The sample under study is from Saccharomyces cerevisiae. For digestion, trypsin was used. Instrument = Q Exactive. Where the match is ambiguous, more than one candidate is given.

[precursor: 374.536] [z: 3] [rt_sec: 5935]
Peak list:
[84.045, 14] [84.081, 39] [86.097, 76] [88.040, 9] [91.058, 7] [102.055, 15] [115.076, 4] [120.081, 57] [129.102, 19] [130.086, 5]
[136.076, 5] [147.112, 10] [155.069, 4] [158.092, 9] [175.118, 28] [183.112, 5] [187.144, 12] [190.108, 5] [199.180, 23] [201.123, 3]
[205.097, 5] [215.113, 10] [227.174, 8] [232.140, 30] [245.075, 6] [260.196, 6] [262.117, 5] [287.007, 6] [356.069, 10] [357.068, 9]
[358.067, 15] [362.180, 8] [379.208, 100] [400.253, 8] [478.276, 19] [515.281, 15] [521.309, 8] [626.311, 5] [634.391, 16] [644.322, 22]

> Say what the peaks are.
175.118	y1 +R
232.140	y2 +G
379.208	y3 +F
190.108	y3++
478.276	y4 +V
400.253	b4
515.281	b5 +D
644.322	b6 +E
158.092	y1-NH3
215.113	y2-NH3
362.180	y3-NH3
626.311	b6-H2O
205.097	FG internal
245.075	DE internal
84.045	E-H2O immonium
84.081	K-NH3 immonium
86.097	L/I immonium
88.040	D immonium
102.055	E immonium
120.081	F immonium

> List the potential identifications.
KSALDEVFGR, probability 0.99

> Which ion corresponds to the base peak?
m/z 379.208 is labelled y3, which refers to the last 3 residues (FGR), charge 1+.